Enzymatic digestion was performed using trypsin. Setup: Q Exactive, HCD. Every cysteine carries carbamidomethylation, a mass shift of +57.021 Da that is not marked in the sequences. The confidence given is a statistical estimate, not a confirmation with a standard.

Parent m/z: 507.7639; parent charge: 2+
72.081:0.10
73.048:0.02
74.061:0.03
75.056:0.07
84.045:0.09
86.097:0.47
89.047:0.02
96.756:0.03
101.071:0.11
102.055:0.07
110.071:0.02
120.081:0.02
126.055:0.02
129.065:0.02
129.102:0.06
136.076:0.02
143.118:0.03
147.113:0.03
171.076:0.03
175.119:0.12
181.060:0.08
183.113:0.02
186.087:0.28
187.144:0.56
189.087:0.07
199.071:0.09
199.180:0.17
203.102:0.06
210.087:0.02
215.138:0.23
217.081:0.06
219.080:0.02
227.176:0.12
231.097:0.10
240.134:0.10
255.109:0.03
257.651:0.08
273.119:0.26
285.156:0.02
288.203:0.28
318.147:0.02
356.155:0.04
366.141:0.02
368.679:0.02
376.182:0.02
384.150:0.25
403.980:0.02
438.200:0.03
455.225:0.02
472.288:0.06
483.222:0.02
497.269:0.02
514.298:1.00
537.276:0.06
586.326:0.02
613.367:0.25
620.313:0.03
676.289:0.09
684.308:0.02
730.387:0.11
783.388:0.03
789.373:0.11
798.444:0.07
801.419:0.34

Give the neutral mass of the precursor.
A neutral mass of 1013.513 Da follows from (m/z − 1.00728) × 2.

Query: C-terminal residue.
Arginine [R].

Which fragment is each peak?
immonium V 72.081
immonium E-18 84.045
immonium L/I 86.097
immonium Q 101.071
a1 102.055
y1 175.119
int. GQ 186.087
a2 189.087
b2-18 199.071
b2 217.081
int. SGQ-18 255.109
y4^2 257.651
int. SGQ 273.119
int. GQV 285.156
y2 288.203
b4-18 384.150
b5-18 483.222
y4-17 497.269
y4 514.298
y5 613.367
y7 798.444

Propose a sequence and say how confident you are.
- ESGQVPEIR, probability 0.99
Apparently also in the isolation window: TLAGSNPISR (2+), giving b2 215.138, y4 472.288, y5 586.326, y7 730.387, y8 801.419